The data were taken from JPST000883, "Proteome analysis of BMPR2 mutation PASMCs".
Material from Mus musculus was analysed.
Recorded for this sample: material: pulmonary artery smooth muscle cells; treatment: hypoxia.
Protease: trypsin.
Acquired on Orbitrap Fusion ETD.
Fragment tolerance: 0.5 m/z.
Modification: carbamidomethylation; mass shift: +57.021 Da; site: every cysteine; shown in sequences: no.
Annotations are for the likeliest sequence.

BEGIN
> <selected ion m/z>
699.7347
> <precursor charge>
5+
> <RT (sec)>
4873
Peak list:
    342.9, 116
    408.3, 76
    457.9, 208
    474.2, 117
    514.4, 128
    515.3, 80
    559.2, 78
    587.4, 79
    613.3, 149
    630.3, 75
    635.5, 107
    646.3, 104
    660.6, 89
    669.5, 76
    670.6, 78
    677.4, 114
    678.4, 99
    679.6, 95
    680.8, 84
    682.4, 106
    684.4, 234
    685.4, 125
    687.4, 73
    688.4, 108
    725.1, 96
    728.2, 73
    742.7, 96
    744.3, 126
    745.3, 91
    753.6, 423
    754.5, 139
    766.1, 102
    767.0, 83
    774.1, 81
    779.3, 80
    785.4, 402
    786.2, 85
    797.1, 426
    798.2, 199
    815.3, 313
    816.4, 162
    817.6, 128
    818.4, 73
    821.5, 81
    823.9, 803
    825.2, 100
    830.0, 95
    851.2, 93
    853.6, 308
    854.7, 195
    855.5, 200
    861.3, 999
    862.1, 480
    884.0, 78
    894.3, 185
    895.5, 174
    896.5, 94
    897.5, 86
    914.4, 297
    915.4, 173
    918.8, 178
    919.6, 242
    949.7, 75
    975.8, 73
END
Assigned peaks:
y4: 474.2
y5: 587.4
y6: 684.4
y6++: 342.9
y12++: 660.6
y14++: 753.6
y15++: 797.1
y16++: 853.6
y18++: 975.8
y22+++: 785.4
y23+++: 823.9
y24+++: 861.3
b6: 559.2
b7: 630.3
b8: 744.3
b9: 815.3
b9++: 408.3
b10: 914.4
b17++: 830.0
y6 iso1: 685.4
b9 iso1: 816.4
b10 iso1: 915.4
Best candidate: AEGSDVANAVLDGADCIMLSGETAKGDYPLEAVR 99%
Chemical formula: C146H236N40O55S2
Monoisotopic mass: 3493.6341 Da
Error: +0.9 ppm
Species: Mus musculus
Observed mass: 3493.637 Da
Order not fixed by the main ion series: A1-V6, G13-C16, G21-E22, T23-Y28, E31-R34